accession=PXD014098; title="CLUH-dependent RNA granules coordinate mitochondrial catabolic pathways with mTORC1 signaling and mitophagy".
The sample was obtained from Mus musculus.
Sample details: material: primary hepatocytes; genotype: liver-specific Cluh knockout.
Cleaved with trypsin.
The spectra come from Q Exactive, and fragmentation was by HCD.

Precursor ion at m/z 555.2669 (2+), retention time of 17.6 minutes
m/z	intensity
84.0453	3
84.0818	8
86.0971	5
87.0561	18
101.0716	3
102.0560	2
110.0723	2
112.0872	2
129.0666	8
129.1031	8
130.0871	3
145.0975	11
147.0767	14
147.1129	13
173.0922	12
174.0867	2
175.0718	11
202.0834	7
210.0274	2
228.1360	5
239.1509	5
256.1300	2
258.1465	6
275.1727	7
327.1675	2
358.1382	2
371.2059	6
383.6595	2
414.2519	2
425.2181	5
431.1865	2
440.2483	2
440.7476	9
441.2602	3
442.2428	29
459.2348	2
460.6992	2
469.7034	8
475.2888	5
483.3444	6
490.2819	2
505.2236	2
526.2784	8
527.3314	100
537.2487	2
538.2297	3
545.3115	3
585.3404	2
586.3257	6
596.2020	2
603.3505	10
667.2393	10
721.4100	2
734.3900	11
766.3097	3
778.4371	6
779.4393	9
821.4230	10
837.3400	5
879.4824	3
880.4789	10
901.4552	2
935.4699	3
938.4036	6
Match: SSNSMQTVQK, confident, 99%
PTMs: none
Precursor mass error: +0.9 ppm
Matched intensity: 31%
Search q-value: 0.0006
From protein: Keratin, type I cytoskeletal 18 (Krt18, P05784)
Protein positions: 391-400
Species: Mus musculus
Measured neutral mass: 1108.519 Da
Cleavage: one end was not made by the enzyme
Order not fixed by the main ion series: T7-V8
Assigned peaks: 147.1129 (y1), 275.1727 (y2), 475.2888 (y4), 603.3505 (y5), 734.3900 (y6), 821.4230 (y7), 935.4699 (y8), 175.0718 (b2), 129.1031 (y1-H2O), 130.0871 (y1-NH3), 258.1465 (y2-NH3), 585.3404 (y5-H2O), 586.3257 (y5-NH3), 459.2348 (y8-H2O++), 358.1382 (b4-H2O), 147.0767 (a2), 84.0453 (Q-NH3 immonium), 84.0818 (K-NH3 immonium), 87.0561 (N immonium), 101.0716 (Q immonium)